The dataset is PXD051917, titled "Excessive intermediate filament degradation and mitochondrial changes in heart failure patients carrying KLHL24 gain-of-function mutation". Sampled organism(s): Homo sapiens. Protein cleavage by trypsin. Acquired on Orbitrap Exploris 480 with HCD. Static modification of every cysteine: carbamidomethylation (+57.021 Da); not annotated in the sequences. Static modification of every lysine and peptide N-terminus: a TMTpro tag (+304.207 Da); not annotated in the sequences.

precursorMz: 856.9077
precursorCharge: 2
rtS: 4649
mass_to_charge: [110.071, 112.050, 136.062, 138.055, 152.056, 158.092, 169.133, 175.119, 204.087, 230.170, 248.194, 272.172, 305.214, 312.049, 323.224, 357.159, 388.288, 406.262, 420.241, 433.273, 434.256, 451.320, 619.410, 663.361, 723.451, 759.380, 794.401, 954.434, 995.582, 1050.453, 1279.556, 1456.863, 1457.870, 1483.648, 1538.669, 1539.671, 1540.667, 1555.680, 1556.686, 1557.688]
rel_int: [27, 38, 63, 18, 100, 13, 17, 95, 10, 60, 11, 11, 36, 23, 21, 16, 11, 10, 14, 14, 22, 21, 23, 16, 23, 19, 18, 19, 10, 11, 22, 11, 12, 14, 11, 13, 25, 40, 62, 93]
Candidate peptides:
1. EQTMCPVCLDR - 99%
PTMs: only the fixed ones; Formula: C63[13C]7H118N18[15N]2O23S3; Error: -0.5 ppm; Share of listed intensity explained: 27%; Cleavages seen: 5 of 10; Protein match: E3 ubiquitin-protein ligase MIB1 (MIB1, Q86YT6); Position in protein: 959-969; Taxon: Homo sapiens; Precursor neutral mass: 1711.801 Da; Order taken from the database: Q2-T3, P6-D10
Labelled peaks: y1 = 175.119, y6 = 759.380, y8 = 1050.453, y10 = 1279.556, b1 = 434.256, b3 = 663.361, b4 = 794.401, b5 = 954.434, y1-NH3 = 158.092, a1 = 406.262, internal-CPV = 357.159, intact tag = 305.214